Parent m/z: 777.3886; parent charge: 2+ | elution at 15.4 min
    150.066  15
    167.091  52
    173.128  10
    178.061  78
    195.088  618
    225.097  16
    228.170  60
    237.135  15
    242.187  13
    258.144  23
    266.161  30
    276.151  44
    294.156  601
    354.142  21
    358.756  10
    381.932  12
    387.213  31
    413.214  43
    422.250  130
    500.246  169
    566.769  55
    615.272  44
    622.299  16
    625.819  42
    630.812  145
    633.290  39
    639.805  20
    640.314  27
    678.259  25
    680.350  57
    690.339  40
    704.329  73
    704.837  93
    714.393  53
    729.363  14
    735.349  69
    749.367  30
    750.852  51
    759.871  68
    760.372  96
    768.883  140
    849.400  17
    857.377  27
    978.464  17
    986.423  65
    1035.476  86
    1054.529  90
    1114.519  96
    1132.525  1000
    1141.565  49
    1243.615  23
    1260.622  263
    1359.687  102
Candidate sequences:
1. GHVKPGSYLDSHEK | 0.99
Mods: none
Elemental formula: C68H104N20O22
Theoretical neutral mass: 1552.7634 Da
Precursor error: -0.5 ppm
Measured neutral mass: 1552.763 Da
Order taken from the database: G1-H2, G6-L9, H12-E13
Explained peaks:
* 1132.53 = y10
* 195.09 = b2
* 294.16 = b3
* 1260.62 = y11
* 500.25 = y4
* 630.81 = y11^2
* 768.88 = precursor-NH3^2
* 422.25 = b4
* 1359.69 = y12
* 1114.52 = y10-H2O
* 704.84 = b13^2 isotope
* 1054.53 = b10
* 1035.48 = y9
* 704.33 = b13^2
* 228.17 = int. VK
* 680.35 = y12^2
* 566.77 = y10^2
* 167.09 = a2
* 1141.57 = b11
* 615.27 = y5
* 413.21 = y3
* 633.29 = int. PGSYLD
* 266.16 = a3
* 258.14 = y2-H2O
* 354.14 = int. SHE
* 622.30 = y11-NH3^2
* 225.10 = int. SH
* 237.14 = int. HV

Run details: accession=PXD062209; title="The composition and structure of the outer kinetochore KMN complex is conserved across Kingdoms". The biological source of the sample is Arabidopsis thaliana. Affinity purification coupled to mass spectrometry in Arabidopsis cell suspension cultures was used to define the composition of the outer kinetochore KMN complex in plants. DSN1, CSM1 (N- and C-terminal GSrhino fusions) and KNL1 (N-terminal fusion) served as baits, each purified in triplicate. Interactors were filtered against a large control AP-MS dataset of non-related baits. Recorded for this sample: material: cell suspension culture; extract: GSrhino affinity purification, on-bead digest. The sample was digested using trypsin. Measured on Q Exactive.